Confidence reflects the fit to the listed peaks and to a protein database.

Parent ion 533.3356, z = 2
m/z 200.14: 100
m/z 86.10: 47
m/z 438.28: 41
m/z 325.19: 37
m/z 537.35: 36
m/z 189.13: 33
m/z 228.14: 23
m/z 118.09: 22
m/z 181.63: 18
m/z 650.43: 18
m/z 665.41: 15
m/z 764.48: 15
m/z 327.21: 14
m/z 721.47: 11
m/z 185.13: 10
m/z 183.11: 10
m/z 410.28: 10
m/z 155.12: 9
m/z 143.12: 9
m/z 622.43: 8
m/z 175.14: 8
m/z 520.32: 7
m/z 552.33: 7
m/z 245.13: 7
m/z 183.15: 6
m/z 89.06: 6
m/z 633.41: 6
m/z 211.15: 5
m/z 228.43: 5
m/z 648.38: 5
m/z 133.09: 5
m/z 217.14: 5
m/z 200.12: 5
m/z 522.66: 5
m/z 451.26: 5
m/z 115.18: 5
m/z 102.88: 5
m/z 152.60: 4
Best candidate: NIPINLVLAV (prob. 0.99)
Formula: C50H88N12O13 | Matched intensity: 76% | Cleavages seen: 8 of 9 | Neutral mass: 1064.657 Da | Termini: one end was not made by the enzyme | Residues the ladder does not order: N1-I2
Assigned peaks: [(86.10, "imm. L/I"), (118.09, "y1"), (183.15, "int. IP-CO"), (185.13, "int. LA"), (189.13, "y2"), (200.14, "a2"), (211.15, "int. IP"), (228.14, "b2"), (325.19, "b3"), (327.21, "int. NLV"), (410.28, "a4"), (438.28, "b4"), (537.35, "int. PINLV"), (552.33, "b5"), (648.38, "b6-NH3"), (650.43, "int. PINLVL"), (665.41, "b6"), (764.48, "b7")]

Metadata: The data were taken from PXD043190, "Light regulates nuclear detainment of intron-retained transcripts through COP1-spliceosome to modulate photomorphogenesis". organism=Arabidopsis thaliana. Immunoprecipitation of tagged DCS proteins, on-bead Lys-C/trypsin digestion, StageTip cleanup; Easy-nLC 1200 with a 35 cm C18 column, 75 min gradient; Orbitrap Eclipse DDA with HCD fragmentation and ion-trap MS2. For digestion, trypsin was used. Peptides were fragmented with HCD.